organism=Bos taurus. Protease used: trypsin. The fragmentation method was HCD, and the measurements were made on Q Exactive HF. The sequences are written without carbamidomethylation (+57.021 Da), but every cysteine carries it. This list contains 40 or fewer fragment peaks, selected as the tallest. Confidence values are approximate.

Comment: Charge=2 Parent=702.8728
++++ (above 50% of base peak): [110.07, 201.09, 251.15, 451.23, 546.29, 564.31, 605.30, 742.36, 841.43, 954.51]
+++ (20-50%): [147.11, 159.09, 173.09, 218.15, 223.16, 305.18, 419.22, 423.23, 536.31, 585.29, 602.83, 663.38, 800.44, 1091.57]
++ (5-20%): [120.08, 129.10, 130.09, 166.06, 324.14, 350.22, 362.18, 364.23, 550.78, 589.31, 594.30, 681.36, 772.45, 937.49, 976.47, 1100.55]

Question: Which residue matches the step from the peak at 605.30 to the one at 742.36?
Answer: Between the peaks lies a gap of 137.06, matching histidine (H), for which the residue mass is 137.06.

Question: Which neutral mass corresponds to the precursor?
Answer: Evaluating 2 × (m/z − 1.00728) gives 1403.731 Da.

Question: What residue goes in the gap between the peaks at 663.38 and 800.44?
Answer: A gap of 137.06 fits histidine (H), residue mass 137.06.

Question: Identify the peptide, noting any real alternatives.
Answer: AELHLVHWNSAK - high, 99%

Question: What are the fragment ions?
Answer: H immonium (110.07) | y1-H2O (129.10) | y1-NH3 (130.09) | y1 (147.11) | W immonium (159.09) | a2 (173.09) | b2 (201.09) | y2 (218.15) | LH-CO internal (223.16) | LH internal (251.15) | y3 (305.18) | HW internal (324.14) | HLV internal (350.22) | LHL internal (364.23) | y4 (419.22) | a4 (423.23) | b4 (451.23) | a5 (536.31) | y9^2 (546.29) | b9^2 (550.78) | b5 (564.31) | b10-H2O^2 (585.29) | b10^2 (594.30) | y10^2 (602.83) | y5 (605.30) | b6 (663.38) | y6 (742.36) | a7 (772.45) | b7 (800.44) | y7 (841.43) | y8-NH3 (937.49) | y8 (954.51) | y9 (1091.57) | b9 (1100.55)

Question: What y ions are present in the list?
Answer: y1, y2, y3, y4, y5, y6, y7, y8, y9 and y10.

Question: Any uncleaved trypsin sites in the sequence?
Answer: Missed cleavages: none.